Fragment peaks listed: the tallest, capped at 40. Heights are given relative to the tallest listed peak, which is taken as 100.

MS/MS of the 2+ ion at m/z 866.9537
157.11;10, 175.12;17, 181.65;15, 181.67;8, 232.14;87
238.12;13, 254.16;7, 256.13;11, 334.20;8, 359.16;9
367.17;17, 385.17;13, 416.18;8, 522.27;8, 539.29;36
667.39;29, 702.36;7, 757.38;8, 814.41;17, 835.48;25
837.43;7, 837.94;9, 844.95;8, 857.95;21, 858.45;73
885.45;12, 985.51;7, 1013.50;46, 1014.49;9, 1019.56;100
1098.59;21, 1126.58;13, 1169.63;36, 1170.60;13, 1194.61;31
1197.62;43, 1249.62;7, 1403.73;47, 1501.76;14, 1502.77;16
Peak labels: y1-18 (157.11), y1 (175.12), y2 (232.14), b2 (254.16), b5 (539.29), precursor-18^2+ (857.95), precursor-17^2+ (858.45), y12 (1194.61), b15 (1501.76), b15 isotope (1502.77)
Peptide candidates:
#1 RPLGDGVVTGYGTIDGR: very likely, 90%
Formula: C74H121N23O25 | Mass error: +1.4 ppm | Explained intensity: 35% | Cleavages seen: 4 of 16 | Observed mass: 1731.893 Da
Probably mixed in: LRAEEASGAQLAPGTEPSPAPLGQPR, charge 3, m/z 867.45; its peaks: y6 (667.39), b7 (757.38), b8 (814.41), y8 (835.48), b10 (1013.50), y10 (1019.56), b11 (1126.58), b12 (1197.62), y14 (1403.73)

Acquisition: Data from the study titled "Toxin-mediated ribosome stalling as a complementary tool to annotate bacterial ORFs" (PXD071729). Sample: Mycobacterium tuberculosis H37Rv. The digesting enzyme was trypsin. The measurements were made on Orbitrap Eclipse.